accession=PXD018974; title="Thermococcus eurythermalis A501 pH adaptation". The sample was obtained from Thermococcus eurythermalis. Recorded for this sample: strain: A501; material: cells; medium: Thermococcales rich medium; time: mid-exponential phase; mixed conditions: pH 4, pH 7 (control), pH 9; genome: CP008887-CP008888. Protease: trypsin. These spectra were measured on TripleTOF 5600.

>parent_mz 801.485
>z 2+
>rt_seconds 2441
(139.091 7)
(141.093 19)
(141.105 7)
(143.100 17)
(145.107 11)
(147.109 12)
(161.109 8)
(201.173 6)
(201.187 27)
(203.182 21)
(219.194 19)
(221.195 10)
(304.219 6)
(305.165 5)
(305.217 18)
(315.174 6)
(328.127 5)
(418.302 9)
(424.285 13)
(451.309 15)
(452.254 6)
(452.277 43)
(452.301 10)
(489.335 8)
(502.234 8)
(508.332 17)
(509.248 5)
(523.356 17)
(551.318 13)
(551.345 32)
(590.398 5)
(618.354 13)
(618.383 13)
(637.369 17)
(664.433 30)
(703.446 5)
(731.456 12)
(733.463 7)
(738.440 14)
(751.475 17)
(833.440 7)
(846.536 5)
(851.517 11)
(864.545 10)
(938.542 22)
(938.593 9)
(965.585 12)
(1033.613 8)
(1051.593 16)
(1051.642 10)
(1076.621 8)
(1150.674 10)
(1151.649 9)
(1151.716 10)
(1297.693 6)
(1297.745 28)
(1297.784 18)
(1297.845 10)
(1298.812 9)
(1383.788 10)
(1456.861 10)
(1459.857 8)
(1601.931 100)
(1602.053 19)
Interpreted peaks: y1 +K[+304.2054] 451.309, y2 +G 508.332, y3 +E 637.369, y4 +T 738.440, y5 +L 851.517, y6 +S 938.542, y7 +I 1051.642, y8 +V 1150.674, b1 +[+304.2054]-F 452.277, b2 +V 551.345, b3 +I 664.433, b4 +S 751.475, b5 +L 864.545, b6 +T 965.585, b8 +EG 1151.649, y7-H2O 1033.613, b4-H2O 733.463, b5-H2O 846.536, b7-H2O 1076.621, a1 424.285, a2 523.356
Possible identities:
  [+304.2054]-FVISLTEGK[+304.2054] 99%
Molecular formula: C60[13C]14H124N16[15N]2O20
Intensity explained: 36%
Bond coverage: 8 of 8
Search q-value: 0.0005
Source protein: PRC-barrel domain-containing protein (TEU_04290, A0A097QT17)
Protein positions: 14-22